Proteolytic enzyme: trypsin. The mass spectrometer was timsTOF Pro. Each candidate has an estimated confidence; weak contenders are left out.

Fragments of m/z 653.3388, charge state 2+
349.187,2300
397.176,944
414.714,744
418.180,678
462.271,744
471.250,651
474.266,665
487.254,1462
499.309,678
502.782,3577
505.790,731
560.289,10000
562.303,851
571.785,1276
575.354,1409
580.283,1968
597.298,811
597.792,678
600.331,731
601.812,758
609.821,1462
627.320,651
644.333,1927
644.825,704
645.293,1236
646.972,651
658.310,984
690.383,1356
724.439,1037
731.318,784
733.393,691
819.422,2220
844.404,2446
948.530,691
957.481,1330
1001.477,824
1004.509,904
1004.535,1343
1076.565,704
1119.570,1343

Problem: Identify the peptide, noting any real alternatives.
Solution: SVDGKEDLIW[+15.9949]K
Probability: 90%

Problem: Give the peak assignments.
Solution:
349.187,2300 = y2
397.176,944 = ?
414.714,744 = ?
418.180,678 = ?
462.271,744 = y3
471.250,651 = ?
474.266,665 = y7^2+
487.254,1462 = b5
499.309,678 = ?
502.782,3577 = y8^2+
505.790,731 = ?
560.289,10000 = y9^2+
562.303,851 = ?
571.785,1276 = ?
575.354,1409 = y4
580.283,1968 = b10^2+
597.298,811 = ?
597.792,678 = ?
600.331,731 = ?
601.812,758 = ?
609.821,1462 = y10^2+
627.320,651 = ?
644.333,1927 = precursor-H2O^2+
644.825,704 = precursor-NH3^2+
645.293,1236 = ?
646.972,651 = ?
658.310,984 = ?
690.383,1356 = y5
724.439,1037 = ?
731.318,784 = b7
733.393,691 = ?
819.422,2220 = y6
844.404,2446 = b8
948.530,691 = ?
957.481,1330 = b9
1001.477,824 = ?
1004.509,904 = ?
1004.535,1343 = y8
1076.565,704 = ?
1119.570,1343 = y9